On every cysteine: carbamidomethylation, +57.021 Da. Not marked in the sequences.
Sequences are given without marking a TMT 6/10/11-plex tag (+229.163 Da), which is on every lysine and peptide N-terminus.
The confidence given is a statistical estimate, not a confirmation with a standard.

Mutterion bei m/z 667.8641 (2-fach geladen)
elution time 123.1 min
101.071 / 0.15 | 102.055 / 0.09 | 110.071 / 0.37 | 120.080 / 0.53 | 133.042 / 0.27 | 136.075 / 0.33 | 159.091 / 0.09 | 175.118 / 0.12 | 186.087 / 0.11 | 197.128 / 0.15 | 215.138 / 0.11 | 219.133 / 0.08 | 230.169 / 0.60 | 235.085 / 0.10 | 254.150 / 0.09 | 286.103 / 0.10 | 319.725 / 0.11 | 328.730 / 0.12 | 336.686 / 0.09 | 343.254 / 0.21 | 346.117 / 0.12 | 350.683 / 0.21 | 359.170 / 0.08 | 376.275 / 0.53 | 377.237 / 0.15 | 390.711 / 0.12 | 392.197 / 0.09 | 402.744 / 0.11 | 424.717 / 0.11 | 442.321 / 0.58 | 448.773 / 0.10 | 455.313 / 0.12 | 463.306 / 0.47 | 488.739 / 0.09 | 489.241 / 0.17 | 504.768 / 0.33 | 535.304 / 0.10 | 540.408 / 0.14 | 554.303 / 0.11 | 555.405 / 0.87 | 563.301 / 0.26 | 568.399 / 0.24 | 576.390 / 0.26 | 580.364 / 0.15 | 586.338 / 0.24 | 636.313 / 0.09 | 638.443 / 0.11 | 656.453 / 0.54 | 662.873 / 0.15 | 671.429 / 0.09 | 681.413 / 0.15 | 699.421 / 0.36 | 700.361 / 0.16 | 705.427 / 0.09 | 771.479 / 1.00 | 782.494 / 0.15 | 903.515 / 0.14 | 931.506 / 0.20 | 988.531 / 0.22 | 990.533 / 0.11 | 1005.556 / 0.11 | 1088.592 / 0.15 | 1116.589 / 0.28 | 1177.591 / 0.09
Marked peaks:
y2 219.133
b1 343.254
b2 442.321
b3 555.405
b4 656.453
b5 771.479
b6 931.506
b7 988.531
b8 1116.589
b4-H2O 638.443
a6 903.515
a8 1088.592
internal-CGQ 346.117
immonium Q 101.071
immonium C(cam) 133.042
cleaved tag 230.169
Proposed peptide: IVITDCGQLS
How sure: 0.99
Alternatives: none found
Modified residues: only the fixed ones
Molecular formula: C54[13C]4H100N13[15N]O19S
Calculated mass: 1333.7114 Da
Share of listed intensity explained: 40%
Bond coverage: 8 of 9
From protein: Peptidyl-prolyl cis-trans isomerase (PPIF, A0ABI7Z3F0)
Protein positions: 283-292
Protein's organism: Felis catus
Neutral mass: 1333.714 Da
Further peaks fit a co-eluting peptide: EGFHFEETLTGFK, charge 3, m/z 667.36; its peaks: y1 376.275, b3 563.301, y3 580.364, y4 681.413, b4 700.361

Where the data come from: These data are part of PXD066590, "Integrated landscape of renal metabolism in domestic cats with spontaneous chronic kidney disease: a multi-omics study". The sample was taken from Felis catus. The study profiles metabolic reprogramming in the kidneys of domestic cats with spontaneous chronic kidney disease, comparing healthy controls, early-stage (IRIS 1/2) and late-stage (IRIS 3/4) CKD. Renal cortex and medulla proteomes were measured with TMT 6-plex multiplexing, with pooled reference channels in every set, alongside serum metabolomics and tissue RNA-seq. Sample conditions: material: kidney cortex. Proteins were cut into peptides with trypsin. Instrument = Orbitrap Fusion Lumos.